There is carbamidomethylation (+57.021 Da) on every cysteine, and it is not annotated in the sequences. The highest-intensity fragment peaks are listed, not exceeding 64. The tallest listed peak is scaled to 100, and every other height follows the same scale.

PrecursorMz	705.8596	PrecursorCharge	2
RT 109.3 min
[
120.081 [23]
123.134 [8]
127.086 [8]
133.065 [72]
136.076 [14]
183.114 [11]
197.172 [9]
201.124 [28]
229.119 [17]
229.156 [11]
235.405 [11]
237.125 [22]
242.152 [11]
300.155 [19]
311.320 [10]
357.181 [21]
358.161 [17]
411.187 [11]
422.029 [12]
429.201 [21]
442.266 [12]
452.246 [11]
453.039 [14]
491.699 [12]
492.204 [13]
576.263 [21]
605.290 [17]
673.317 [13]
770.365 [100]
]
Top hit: EVEAVIPPHCIF, probability 99%
Molecular formula: C65H99N15O18S; Calculated mass: 1409.7013 Da; Precursor error: +2.4 ppm; Intensity explained: 53%; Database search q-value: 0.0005; Neutral mass: 1409.705 Da; Cleavage: one end was not made by the enzyme; Order taken from the database: E1-V2, V5-I6, H9-F12
Fragment assignments:
F immonium	120.081
a2	201.124
b2	229.119
int VEA	300.155
b3	358.161
b4-H2O	411.187
b4	429.201
int PPHC	492.204
y4	576.263
int PPHCI	605.290
y5	673.317
y6	770.365

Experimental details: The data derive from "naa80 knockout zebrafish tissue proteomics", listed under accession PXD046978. The sample analysed here came from Danio rerio. Conditions of this sample: material: gut; genotype: wild type. Digestion protease: trypsin. Acquisition details: instrument Orbitrap Exploris 480, fragmentation HCD.